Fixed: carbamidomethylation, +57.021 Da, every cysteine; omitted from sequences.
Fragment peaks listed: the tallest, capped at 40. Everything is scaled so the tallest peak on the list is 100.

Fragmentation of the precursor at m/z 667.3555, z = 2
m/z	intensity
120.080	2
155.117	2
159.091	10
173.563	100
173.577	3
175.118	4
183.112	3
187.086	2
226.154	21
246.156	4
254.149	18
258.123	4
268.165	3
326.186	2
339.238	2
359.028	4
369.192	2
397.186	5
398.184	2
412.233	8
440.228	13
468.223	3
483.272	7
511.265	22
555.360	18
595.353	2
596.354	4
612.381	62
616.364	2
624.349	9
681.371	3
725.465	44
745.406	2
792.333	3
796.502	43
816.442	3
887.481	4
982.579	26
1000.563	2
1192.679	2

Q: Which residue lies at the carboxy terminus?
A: Arginine (R)

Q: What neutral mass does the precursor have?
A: The expression (m/z − 1.00728) × 2 evaluates to 1332.696 Da.

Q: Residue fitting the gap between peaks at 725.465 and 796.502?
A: Delta = 71.037; match: alanine (A) (residue mass 71.037).

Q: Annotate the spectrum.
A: imm W (159.09), y1+ (175.12), y2+ (246.16), b3-H3PO4+ (254.15), WA internal (258.12), LGP internal (268.17), b4-H3PO4+ (440.23), b5-H3PO4+ (511.27), y5+ (555.36), y6-NH3+ (595.35), y6+ (612.38), b6-H3PO4+ (624.35), b7-H3PO4+ (681.37), y7+ (725.47), y8+ (796.50), y9+ (982.58)

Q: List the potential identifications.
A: AS[+79.9663]IWALGPLVAR
P(correct): 0.99
Not ruled out: none in contention